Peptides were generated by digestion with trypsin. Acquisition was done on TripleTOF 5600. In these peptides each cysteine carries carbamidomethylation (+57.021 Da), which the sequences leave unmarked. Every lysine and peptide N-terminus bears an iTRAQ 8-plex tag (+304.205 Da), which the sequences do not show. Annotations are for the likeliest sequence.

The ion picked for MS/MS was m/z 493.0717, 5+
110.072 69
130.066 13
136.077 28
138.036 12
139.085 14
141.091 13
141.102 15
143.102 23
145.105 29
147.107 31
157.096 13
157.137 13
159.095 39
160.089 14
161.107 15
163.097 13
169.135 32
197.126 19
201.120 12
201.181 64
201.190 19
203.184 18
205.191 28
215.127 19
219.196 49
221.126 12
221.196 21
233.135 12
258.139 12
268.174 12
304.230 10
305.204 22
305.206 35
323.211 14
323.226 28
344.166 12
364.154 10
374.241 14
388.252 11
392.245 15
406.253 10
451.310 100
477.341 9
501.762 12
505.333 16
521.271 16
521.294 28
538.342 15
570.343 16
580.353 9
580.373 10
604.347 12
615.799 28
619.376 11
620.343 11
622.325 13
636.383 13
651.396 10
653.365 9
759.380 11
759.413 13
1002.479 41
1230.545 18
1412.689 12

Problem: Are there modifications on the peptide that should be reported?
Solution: No, none to report.

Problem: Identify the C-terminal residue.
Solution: The residue is lysine (K).

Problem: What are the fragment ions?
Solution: {"110.072": "Imm-H", "305.206": "whole tag", "406.253": "b_1+", "451.310": "y_1+", "521.294": "b_2+", "580.353": "y_2+", "615.799": "b_8++", "622.325": "b_3+", "651.396": "y_3+", "759.380": "b_4+", "1002.479": "b_6+", "1412.689": "b_10-H2O+"}

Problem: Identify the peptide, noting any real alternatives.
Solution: {"TDTHQDIDISPVALAEK": "confident"}

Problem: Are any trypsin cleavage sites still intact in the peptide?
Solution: Count: 0.

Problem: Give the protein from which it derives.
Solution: SAP domain-containing protein (Ahy_A10g050154, A0A445B8P8), residues 439 to 455.

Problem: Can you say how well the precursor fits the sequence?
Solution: Calculation gives m/z 493.0737, hence an error of -4.1 ppm.